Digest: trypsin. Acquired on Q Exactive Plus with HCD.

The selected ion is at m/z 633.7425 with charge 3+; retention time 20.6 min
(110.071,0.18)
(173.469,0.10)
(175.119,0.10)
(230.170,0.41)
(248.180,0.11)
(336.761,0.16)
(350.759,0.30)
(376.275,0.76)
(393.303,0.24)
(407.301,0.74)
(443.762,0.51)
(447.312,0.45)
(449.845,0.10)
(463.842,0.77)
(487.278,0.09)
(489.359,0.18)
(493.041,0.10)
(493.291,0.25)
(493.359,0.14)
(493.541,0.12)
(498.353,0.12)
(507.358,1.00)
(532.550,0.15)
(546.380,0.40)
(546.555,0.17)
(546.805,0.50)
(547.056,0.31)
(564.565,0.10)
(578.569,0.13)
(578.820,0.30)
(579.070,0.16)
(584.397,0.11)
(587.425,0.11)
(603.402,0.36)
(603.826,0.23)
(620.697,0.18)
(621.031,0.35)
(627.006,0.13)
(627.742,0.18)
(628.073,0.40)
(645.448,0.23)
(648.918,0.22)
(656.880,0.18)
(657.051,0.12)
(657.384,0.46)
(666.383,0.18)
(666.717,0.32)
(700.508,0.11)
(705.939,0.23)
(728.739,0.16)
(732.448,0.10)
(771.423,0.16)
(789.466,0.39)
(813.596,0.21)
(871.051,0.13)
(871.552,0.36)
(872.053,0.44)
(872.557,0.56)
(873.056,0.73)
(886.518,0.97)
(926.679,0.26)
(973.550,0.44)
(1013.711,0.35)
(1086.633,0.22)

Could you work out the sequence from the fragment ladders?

Precursor at m/z 633.7425 and 3+, hence neutral mass 1898.206 Da.

Starting from water plus a proton (19.018), the y series reads from the C-terminus:
y1 376.275: +357.257 = K(+229.16)
y2 489.359: +113.084 = L/I
y3 603.402: +114.043 = N
y4 732.448: +129.046 = E
y5 789.466: +57.018 = G
y6 886.518: +97.052 = P
y7 973.550: +87.032 = S
y8 1086.633: +113.083 = L/I
Gap between the last y ion and the whole peptide (MH+): 812.58 = a gap of unknown composition

The b ions, taken from the N-terminus, build up from a proton (1.007):
b1 587.425: +586.418 = K(+229.16) with the terminal +229.16
b2 700.508: +113.083 = L/I
b3 813.596: +113.088 = L/I
b4 926.679: +113.083 = L/I
b5 1013.711: +87.032 = S

(+229.16)-K(+229.16)IILSPGENIK(+229.16) is the matched peptide, and its calculated mass is 1898.217 Da. The ladders do not distinguish L from I.

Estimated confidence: 0.99
Peak identities: 507.358 is b5(2+) | 886.518 is y6 | 463.842 is b4(2+) | 376.275 is y1 | 407.301 is b3(2+) | 443.762 is y6(2+) | 973.550 is y7 | 230.170 is cleaved tag | 628.073 is precursor-17(3+) | 789.466 is y5 | 603.402 is y3 | 1013.711 is b5 | 350.759 is b2(2+) | 926.679 is b4 | 705.939 is b9(2+) | 648.918 is b8(2+) | 1086.633 is y8 | 813.596 is b3 | 627.742 is precursor-18(3+) | 489.359 is y2 | 498.353 is b5-18(2+) | 587.425 is b1 | 584.397 is b7(2+) | 700.508 is b2 | 732.448 is y4 | 487.278 is y7(2+)